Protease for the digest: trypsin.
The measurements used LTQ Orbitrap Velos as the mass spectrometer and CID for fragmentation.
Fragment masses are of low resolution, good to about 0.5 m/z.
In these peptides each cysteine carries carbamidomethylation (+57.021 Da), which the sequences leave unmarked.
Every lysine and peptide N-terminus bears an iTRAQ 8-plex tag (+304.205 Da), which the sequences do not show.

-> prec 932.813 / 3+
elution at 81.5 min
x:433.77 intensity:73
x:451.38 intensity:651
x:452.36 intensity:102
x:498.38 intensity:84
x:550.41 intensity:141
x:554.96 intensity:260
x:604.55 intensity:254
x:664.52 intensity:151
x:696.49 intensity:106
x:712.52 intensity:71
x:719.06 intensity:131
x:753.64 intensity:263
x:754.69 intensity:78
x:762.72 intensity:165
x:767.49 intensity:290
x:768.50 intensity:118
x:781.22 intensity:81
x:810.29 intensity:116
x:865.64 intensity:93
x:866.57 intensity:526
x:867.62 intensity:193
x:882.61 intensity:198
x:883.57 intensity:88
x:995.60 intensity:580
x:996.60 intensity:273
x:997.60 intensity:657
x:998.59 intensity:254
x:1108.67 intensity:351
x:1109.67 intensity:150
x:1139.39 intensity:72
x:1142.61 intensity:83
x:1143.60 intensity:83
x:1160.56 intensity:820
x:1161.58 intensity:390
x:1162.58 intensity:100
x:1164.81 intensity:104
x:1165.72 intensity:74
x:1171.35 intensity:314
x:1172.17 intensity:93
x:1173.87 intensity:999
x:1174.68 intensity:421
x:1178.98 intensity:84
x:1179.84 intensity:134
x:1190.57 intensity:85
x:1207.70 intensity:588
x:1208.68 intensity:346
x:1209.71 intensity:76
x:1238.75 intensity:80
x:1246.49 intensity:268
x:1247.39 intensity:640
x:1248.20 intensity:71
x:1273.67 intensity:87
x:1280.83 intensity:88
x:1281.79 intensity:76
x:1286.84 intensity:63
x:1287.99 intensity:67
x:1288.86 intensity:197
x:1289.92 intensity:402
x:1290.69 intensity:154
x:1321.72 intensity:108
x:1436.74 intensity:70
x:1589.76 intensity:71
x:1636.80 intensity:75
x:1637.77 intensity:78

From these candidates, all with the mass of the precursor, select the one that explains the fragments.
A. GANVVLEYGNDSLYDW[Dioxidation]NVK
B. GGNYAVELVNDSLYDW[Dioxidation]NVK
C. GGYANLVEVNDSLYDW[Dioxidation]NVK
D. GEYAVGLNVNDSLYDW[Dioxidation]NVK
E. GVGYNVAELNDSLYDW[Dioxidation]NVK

B. For the b and y ions, the match counts are 13 for A, 17 for B, 14 for C, 13 for D and 12 for E.

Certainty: fairly high, 90%
Fragment assignments: b6 2+ = 433.77, y1 = 451.38, y1 isotope = 452.36, b7 2+ = 498.38, y2 = 550.41, b8 2+ = 554.96, b9 2+ = 604.55, y3 = 664.52, b4 = 696.49, b11 2+ = 719.06, b12-H2O 2+ = 753.64, b12 2+ = 762.72, b5 = 767.49, b5 isotope = 768.50, b13-H2O 2+ = 810.29, y4-NH3 = 865.64, b6 = 866.57, b6 isotope = 867.62, y4 = 882.61, y4 isotope = 883.57, b7 = 995.60, b7 isotope = 996.60, y5 = 997.60, y5 isotope = 998.59, b8 = 1108.67, b8 isotope = 1109.67, y6-H2O = 1142.61, y6 = 1160.56, y6 isotope = 1161.58, b18-H2O 2+ = 1164.81, b18 2+ = 1173.87, b9 = 1207.70, b9 isotope = 1208.68, y7 = 1273.67, b10 = 1321.72, b11 = 1436.74, y10 = 1589.76, b13 = 1636.80, b13 isotope = 1637.77